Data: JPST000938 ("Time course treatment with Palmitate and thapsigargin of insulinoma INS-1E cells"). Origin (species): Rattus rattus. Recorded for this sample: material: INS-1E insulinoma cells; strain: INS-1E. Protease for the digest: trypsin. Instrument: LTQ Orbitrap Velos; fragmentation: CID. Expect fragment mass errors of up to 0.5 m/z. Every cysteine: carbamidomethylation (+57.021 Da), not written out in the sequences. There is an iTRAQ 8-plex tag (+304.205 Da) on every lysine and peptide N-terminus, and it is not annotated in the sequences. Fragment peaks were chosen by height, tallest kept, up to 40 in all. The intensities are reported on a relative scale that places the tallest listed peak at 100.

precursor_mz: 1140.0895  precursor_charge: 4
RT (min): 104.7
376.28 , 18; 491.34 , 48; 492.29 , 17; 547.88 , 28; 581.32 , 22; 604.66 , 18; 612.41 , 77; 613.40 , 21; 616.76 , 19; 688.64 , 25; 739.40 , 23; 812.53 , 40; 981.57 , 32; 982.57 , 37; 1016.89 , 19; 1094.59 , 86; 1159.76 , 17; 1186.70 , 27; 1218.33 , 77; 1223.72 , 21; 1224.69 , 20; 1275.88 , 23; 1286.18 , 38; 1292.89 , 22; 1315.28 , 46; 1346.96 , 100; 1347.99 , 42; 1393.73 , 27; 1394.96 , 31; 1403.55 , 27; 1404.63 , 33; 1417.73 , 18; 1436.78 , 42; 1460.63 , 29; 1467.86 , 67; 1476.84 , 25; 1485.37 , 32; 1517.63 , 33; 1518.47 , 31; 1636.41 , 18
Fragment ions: [(1016.89, "y(14) 2+"), (1218.33, "y(17) 2+"), (1346.96, "y(20) 2+"), (1403.55, "y(21) 2+"), (1467.86, "y(22) 2+"), (1517.63, "y(23) 2+"), (1394.96, "y(33) 3+"), (376.28, "b(1)"), (491.34, "b(2)"), (739.40, "b(4)"), (981.57, "b(6)"), (1094.59, "b(7)"), (547.88, "b(7) 2+"), (1223.72, "b(8)"), (612.41, "b(8) 2+"), (1393.73, "b(10)-H2O"), (812.53, "y(17) 3+ or b(12) 2+"), (492.29, "b(2) iso1"), (1224.69, "b(8) iso1")]
Putative peptide: ADTM(ox)QNIESTIVELGSIFQQLAHM(ox)VKEQEETIQR
Match probability: 90%
Alternatives: none
Modifications: oxidation on M4 and oxidation on M24; Chemical formula: C181[13C]14H322N52[15N]2O66S2; Calculated monoisotopic mass: 4556.3352 Da; Backbone bonds with an ion: 12 of 33; Protein: Syntaxin-5 (Stx5, Q08851); Position in protein: 270-303; Precursor neutral mass: 4556.329 Da; Residues the ladder does not order: T3-M4, Q5-N6, S9-I11, G15-I17, F18-Q20, L21-R34